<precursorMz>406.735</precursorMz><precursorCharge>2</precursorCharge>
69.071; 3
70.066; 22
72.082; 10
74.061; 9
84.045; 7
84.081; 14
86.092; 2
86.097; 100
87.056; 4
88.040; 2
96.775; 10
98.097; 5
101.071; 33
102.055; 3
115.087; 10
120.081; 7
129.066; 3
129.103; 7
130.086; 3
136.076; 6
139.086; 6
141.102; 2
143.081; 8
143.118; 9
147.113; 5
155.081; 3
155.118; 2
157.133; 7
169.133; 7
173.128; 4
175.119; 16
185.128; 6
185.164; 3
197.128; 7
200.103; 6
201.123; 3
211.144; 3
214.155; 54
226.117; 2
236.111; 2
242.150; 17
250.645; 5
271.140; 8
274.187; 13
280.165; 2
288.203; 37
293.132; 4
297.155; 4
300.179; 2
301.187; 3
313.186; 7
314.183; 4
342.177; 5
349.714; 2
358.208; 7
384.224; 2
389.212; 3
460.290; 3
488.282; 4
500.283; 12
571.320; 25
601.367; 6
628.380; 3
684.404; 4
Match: [Carbamidomethyl]-ALAPDLR
Reliability: highly likely
Next best: nothing close
PTMs: carbamidomethylation on the N-terminus
Calculated monoisotopic mass: 811.4552 Da
Cleavages seen: 5 of 6
Observed mass: 811.455 Da
Interpreted peaks: 86.097 is imm(L/I); 214.155 is a(2)+; 288.203 is y(2)+; 101.071 is a(1)+; 571.320 is y(5)+; 70.066 is imm(P); 242.150 is b(2)+; 175.119 is y(1)+; 500.283 is y(4)+; 313.186 is b(3)+; 157.133 is LA-CO internal; 185.128 is LA internal; 250.645 is y(4)++; 684.404 is y(6)+; 129.066 is b(1)+; 88.040 is imm(D)

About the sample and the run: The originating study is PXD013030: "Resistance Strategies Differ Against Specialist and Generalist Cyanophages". Sample conditions: organism: Synechococcus; treatment: cyanophage infection. Peptides were generated by digestion with trypsin. Spectra were acquired by HCD fragmentation; the instrument was Q Exactive.